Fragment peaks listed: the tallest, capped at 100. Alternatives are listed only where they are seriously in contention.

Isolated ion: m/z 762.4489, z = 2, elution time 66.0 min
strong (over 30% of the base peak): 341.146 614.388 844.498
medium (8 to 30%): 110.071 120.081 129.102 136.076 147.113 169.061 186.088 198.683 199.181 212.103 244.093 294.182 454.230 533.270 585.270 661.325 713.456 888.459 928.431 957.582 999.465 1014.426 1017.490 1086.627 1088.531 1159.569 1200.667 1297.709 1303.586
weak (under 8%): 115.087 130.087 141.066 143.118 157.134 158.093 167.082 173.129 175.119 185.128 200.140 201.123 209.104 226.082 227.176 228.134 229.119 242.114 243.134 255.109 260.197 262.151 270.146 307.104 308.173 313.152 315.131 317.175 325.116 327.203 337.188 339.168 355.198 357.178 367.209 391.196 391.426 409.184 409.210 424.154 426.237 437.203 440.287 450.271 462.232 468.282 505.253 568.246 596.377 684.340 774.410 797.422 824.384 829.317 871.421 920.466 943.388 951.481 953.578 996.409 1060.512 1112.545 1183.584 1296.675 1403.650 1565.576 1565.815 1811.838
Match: LLPNEIMVPGSILK (prob. 0.99)
Elemental formula: C70H122N16O19S; Mass error: +2.6 ppm; Cleavages seen: 9 of 13; Source protein: UDP-N-acetylmuramoylalanine--D-glutamate ligase (murD, A0AAE6IUK7); Position in protein: 280-293; Order taken from the database: P9-I12
Matched peaks: y1-H2O 129.102 | y1-NH3 130.087 | y1 147.113 | a2 199.181 | b2 227.176 | internal-PGS 242.114 | y2 260.197 | internal-NEI-H2O 339.168 | internal-PNE 341.146 | internal-PGSI 355.198 | internal-NEI 357.178 | internal-LPNE 454.230 | internal-PGSIL 468.282 | internal-PNEIM 585.270 | y6-H2O 596.377 | y6 614.388 | internal-PNEIMV 684.340 | y7 713.456 | y8 844.498 | y9 957.582 | y10 1086.627 | y11 1200.667 | y12 1297.709

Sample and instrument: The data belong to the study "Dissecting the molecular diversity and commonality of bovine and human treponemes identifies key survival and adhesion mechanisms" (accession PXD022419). The digestion used trypsin. The instrument used was Q Exactive.